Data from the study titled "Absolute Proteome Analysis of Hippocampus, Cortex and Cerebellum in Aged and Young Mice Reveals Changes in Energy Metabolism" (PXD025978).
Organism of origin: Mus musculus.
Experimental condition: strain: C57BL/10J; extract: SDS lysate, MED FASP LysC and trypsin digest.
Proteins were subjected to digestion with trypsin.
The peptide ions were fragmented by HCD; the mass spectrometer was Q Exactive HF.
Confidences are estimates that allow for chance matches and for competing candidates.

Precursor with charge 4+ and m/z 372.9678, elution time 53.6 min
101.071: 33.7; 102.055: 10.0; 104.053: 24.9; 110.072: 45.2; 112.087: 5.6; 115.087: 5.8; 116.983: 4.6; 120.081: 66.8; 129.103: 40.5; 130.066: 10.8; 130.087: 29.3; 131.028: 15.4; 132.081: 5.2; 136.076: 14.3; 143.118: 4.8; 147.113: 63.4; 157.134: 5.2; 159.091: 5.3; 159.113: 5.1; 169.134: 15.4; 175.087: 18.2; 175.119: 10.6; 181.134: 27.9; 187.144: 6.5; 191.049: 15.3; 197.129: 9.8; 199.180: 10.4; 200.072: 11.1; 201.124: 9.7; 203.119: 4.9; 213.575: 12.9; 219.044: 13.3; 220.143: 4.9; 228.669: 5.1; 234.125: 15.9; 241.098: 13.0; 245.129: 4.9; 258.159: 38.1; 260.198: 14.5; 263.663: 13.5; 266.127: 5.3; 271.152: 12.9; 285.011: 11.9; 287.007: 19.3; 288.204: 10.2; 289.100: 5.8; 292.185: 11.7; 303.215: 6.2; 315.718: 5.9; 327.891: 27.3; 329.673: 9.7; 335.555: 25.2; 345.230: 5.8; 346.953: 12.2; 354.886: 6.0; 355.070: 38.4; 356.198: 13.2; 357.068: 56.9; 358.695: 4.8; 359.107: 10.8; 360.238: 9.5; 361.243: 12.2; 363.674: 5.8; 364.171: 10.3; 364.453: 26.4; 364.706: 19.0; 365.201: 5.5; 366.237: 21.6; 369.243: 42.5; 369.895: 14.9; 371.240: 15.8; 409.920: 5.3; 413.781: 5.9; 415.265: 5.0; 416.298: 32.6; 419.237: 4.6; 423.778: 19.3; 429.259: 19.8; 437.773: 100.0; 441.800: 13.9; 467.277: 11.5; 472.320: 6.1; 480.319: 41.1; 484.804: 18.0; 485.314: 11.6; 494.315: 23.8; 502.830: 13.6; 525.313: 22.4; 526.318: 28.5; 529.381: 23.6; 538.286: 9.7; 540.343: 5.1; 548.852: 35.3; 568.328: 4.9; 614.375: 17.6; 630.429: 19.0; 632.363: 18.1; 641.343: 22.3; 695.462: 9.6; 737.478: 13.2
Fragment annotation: {"y1": 147.113, "y2": 303.215, "y3": 416.298, "y4": 529.381, "y5": 630.429, "y5²⁺": 315.718, "y7²⁺": 413.781, "y9²⁺": 548.852, "y9³⁺": 366.237, "y10²⁺": 614.375, "y10³⁺": 409.920, "y1-H2O": 129.103, "y1-NH3": 130.087, "y9-NH3²⁺": 540.343, "a2": 234.125, "imm M": 104.053, "imm R-NH3": 112.087, "imm F": 120.081}
Match: NFMNRPVTLLRK
P(correct): 99%
Other possibilities: none in contention
Modifications: none
Molecular formula: C66H113N21O16S
Calculated mass: 1487.8395 Da
Precursor mass error: +1.7 ppm
Explained intensity: 25%
Backbone bonds with an ion: 8 of 11
Species: Mus musculus
Precursor neutral mass: 1487.842 Da